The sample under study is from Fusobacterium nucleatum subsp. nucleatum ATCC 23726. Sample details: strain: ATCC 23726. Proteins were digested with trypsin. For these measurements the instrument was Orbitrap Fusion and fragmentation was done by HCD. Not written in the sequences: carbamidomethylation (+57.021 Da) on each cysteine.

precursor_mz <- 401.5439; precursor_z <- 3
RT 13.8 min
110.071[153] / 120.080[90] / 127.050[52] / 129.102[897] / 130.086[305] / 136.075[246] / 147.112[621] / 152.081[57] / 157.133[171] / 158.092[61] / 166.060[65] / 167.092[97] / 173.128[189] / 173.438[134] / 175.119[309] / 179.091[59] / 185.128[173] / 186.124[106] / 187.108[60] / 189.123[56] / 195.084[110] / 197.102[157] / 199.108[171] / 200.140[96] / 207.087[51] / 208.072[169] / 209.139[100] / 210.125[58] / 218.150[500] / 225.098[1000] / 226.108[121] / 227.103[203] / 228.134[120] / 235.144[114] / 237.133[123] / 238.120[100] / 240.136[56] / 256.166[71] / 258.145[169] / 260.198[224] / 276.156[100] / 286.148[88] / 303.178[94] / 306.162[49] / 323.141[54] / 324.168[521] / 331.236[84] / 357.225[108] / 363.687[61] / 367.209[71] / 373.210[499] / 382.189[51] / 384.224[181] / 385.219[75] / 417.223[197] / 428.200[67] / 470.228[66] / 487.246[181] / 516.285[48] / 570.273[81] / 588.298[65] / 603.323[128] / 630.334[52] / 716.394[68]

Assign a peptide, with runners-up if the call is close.
1. SHVYTKNPEK [99%]

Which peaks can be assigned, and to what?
[(110.07, "immonium H"), (129.10, "y(1)-H2O"), (130.09, "y(1)-NH3"), (136.08, "immonium Y"), (147.11, "y(1)"), (187.11, "y(3)++"), (197.10, "a(2)"), (199.11, "int(PE-CO)"), (207.09, "b(2)-H2O"), (209.14, "int(HV-CO)"), (225.10, "b(2)"), (227.10, "int(PE)"), (237.13, "int(HV)"), (258.15, "y(2)-H2O"), (276.16, "y(2)"), (324.17, "b(3)"), (373.21, "y(3)"), (470.23, "y(4)-NH3"), (487.25, "y(4)"), (570.27, "b(5)-H2O"), (716.39, "y(6)")]